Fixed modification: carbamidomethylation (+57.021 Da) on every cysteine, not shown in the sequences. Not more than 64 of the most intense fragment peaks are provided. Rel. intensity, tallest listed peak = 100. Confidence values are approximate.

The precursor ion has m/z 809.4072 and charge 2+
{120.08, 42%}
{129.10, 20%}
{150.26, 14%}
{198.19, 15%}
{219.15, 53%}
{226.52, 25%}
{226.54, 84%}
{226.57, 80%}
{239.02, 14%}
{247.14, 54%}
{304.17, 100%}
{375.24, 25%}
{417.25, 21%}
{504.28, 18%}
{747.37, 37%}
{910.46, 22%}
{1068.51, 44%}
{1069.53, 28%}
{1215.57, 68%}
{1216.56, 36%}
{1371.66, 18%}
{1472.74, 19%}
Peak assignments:
417.25	y_5
504.28	y_6
747.37	y_8
910.46	y_9
1068.51	y_11
1215.57	y_12
1371.66	y_14
247.14	b_2
304.17	b_3
129.10	y_1-18
219.15	a_2
120.08	F immonium
Peptide call: VFGVFGTYGWSGGGVK [confident]
Formula: C78H108N18O20
Theoretical neutral mass: 1616.7987 Da
Mass error: +0.7 ppm
Share of listed intensity explained: 59%
Bond coverage: 8 of 15
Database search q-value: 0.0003
Protein: Flavoprotein (Ferpe_0664, H9UB99)
Protein positions: 336-351
Species: Fervidobacterium pennivorans
Neutral mass: 1616.800 Da

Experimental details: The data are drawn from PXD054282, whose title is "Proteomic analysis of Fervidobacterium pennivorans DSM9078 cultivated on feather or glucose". Sample species: Fervidobacterium pennivorans DSM 9078. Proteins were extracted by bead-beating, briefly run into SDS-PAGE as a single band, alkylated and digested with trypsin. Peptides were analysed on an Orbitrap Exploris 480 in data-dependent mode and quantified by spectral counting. Recorded for this sample: strain: DSM 9078; genome: CP003260. The digest was prepared with trypsin. The instrument was Orbitrap Exploris 480.